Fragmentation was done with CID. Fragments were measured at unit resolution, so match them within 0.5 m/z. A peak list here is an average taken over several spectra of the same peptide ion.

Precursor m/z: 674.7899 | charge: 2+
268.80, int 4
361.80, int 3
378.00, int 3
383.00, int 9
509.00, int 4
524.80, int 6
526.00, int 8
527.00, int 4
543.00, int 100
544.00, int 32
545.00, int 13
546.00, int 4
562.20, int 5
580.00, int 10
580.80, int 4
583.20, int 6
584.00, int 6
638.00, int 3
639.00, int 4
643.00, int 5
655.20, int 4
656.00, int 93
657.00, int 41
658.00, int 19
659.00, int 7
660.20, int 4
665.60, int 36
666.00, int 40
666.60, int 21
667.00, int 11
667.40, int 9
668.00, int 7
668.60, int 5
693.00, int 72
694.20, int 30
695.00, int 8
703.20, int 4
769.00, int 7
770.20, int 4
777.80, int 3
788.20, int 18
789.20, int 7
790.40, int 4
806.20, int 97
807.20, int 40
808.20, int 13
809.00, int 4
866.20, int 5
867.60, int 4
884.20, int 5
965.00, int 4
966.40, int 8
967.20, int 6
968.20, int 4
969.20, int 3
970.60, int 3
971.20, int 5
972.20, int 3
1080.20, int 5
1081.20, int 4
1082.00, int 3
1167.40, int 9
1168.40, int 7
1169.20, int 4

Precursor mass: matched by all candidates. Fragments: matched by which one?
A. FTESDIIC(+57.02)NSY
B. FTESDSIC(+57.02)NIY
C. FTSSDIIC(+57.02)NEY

A, which is FTESDIIC(+57.02)NSY. b and y ions that find a matching peak: 14 for A, 7 for B and 1 for C.

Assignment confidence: 99%
What each peak is: y2+ = 268.80, y3+ = 383.00, y4+ = 543.00, y5+ = 656.00, y7+ = 884.20, y8+ = 971.20, b3+ = 378.00, b5+ = 580.00, b6+ = 693.00, b7+ = 806.20, b8+ = 966.40, b9+ = 1080.20, b10+ = 1167.40, y4-NH3+ = 526.00, y5-H2O+ = 638.00, y5-NH3+ = 639.00, y7-H2O+ = 866.20, b7-H2O+ = 788.20, precursor-H2O++ = 666.00, y4+ isotope = 544.00, y5+ isotope = 657.00, b7-H2O+ isotope = 789.20, b7+ isotope = 807.20, y8+ isotope = 972.20, b9+ isotope = 1081.20, b10+ isotope = 1168.40